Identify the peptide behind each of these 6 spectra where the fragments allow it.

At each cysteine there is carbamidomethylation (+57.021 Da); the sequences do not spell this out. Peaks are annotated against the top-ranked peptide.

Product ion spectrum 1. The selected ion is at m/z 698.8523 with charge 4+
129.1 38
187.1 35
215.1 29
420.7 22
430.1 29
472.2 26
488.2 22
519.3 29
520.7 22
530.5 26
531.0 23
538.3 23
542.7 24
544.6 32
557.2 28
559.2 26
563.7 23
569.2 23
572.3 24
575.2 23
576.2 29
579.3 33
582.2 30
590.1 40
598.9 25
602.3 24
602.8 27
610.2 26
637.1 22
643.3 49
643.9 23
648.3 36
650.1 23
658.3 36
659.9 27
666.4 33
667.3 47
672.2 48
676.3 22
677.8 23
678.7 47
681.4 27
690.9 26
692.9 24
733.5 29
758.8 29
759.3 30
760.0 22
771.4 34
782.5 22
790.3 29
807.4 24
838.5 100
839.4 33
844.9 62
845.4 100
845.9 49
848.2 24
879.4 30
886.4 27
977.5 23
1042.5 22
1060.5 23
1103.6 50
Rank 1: unassigned

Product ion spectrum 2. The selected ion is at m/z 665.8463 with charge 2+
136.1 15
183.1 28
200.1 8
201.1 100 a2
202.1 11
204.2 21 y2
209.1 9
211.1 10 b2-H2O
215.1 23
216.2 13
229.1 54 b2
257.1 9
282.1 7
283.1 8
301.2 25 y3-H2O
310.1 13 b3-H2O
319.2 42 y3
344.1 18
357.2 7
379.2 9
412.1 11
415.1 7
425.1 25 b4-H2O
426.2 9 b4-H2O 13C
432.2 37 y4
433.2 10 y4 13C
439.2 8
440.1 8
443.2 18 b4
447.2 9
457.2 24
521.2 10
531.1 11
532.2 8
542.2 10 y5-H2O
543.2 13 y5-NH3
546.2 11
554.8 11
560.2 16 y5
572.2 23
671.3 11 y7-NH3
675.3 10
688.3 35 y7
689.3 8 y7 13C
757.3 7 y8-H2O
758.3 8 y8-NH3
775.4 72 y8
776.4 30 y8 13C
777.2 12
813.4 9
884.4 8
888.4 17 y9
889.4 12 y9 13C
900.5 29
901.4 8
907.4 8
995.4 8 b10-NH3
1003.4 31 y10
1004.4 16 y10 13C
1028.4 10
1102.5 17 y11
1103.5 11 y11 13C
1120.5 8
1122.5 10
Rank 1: EVVDISGAQLN(deam)GK (98%)
Bond coverage: 9 of 12; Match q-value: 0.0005; Species: Trichodesmium erythraeum

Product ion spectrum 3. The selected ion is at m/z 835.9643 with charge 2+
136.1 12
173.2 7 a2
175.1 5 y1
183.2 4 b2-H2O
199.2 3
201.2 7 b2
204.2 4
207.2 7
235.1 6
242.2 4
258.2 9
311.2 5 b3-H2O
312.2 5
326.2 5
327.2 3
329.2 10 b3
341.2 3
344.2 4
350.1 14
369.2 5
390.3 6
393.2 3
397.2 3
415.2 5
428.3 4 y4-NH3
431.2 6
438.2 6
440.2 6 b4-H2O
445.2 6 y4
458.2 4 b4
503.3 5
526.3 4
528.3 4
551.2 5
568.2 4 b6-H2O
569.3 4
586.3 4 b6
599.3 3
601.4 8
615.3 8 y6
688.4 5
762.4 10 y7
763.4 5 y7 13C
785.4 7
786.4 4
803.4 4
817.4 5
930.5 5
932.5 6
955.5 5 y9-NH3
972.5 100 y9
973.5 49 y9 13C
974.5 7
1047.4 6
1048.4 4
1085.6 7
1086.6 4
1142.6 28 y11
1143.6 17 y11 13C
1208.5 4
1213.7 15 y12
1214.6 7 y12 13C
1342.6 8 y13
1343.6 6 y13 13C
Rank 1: SLQEAGLPIFGIAQAR (99%)
Bond coverage: 10 of 15; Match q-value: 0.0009; Species: Trichodesmium erythraeum

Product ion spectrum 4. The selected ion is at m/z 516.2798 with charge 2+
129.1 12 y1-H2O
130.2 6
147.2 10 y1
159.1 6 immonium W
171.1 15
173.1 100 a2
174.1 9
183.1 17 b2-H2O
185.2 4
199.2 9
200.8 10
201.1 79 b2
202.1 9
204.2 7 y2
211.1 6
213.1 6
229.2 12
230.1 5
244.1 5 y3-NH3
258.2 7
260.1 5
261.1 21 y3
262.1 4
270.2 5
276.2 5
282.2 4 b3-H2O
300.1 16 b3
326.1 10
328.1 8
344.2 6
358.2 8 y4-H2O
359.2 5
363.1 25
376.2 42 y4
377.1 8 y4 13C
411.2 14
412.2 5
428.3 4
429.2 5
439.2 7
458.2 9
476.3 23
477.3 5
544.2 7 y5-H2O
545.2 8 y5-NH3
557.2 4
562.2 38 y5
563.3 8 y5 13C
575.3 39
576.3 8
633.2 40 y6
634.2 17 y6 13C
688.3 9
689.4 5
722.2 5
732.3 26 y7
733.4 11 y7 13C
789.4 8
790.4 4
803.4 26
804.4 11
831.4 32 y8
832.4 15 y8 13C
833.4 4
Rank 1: TVVVAWN(deam)GGK (95%)
Bond coverage: 8 of 9; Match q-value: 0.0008; Species: Trichodesmium erythraeum

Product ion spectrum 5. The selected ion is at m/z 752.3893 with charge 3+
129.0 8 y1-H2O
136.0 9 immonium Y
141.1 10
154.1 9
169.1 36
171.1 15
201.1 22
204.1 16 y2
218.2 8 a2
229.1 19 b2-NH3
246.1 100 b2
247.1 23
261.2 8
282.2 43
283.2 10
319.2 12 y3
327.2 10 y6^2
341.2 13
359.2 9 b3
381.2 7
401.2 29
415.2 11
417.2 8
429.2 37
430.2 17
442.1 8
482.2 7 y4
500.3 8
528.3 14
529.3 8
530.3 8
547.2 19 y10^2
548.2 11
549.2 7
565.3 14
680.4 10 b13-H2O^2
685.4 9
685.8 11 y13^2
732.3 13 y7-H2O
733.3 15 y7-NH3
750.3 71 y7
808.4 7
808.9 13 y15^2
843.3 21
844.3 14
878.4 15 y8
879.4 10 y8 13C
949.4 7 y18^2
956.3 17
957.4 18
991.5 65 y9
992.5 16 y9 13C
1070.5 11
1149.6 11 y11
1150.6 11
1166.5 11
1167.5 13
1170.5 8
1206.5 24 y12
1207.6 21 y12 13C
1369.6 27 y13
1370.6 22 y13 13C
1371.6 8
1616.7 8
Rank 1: MNIPAIFVYGGTIKPGNYN(deam)GK (95%)
Bond coverage: 14 of 20; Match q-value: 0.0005; Species: Trichodesmium erythraeum

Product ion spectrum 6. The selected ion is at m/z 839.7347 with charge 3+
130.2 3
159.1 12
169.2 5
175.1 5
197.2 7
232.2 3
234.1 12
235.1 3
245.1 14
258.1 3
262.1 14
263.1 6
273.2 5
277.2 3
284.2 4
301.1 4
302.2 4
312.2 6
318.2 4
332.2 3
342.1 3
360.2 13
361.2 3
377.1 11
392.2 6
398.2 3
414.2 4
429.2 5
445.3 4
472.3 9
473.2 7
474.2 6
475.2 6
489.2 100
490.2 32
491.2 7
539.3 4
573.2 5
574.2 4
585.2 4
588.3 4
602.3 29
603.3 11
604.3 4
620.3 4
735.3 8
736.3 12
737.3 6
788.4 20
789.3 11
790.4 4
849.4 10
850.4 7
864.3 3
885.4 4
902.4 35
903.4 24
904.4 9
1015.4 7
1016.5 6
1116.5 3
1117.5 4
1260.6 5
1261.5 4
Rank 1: no confident match

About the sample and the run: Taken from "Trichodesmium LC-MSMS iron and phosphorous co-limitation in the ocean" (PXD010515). Taxonomy: Trichodesmium erythraeum IMS101. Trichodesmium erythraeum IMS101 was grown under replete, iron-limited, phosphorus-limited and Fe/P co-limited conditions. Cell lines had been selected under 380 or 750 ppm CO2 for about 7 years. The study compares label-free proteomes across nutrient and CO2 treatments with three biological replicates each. The sample: strain: IMS101. Proteolytic enzyme: trypsin. Mass spectrometer: Orbitrap Fusion. Fragment masses are of low resolution, good to about 0.5 m/z.